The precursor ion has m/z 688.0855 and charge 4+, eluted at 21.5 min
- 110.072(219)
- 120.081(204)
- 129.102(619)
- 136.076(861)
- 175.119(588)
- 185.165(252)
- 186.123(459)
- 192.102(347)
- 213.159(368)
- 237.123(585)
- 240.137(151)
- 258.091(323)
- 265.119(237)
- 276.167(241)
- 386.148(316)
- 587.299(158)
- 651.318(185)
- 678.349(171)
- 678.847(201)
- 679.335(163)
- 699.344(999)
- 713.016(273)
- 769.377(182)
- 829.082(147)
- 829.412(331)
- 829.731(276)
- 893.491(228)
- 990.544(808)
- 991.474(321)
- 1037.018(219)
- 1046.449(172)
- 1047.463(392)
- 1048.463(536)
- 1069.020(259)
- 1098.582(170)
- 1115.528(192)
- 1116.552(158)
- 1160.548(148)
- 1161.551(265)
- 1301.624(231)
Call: YTYGKPM[Oxidation]QGVAHVSVC[Carbamidomethyl]QKPYTYR
Conf.: 90%
Elemental formula: C123H185N33O35S2
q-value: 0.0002
Organism: Bos taurus
Neutral mass: 2748.313 Da
Stretches of unproven order: Y1-T2, Y3-K5, P6-A11, H12-V13, S14-V15, C16-K18, P19-Y22
Peak labels:
  110.072 imm(H)
  136.076 imm(Y)
  175.119 y1
  237.123 a2
  265.119 b2
  651.318 y10²⁺
  699.344 y5
  713.016 y18³⁺
  769.377 y12²⁺
  829.082 y21³⁺
  829.412 y21³⁺ M+1
  1037.018 y18-CH4SO²⁺
  1069.020 y18²⁺
  1115.528 y8
  1301.624 y10

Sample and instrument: The sample is from Bos taurus. Sample conditions: strain: Holstein; material: rumen epithelium. The proteins were cleaved with trypsin. The instrument was Q Exactive HF, and the fragmentation method was HCD.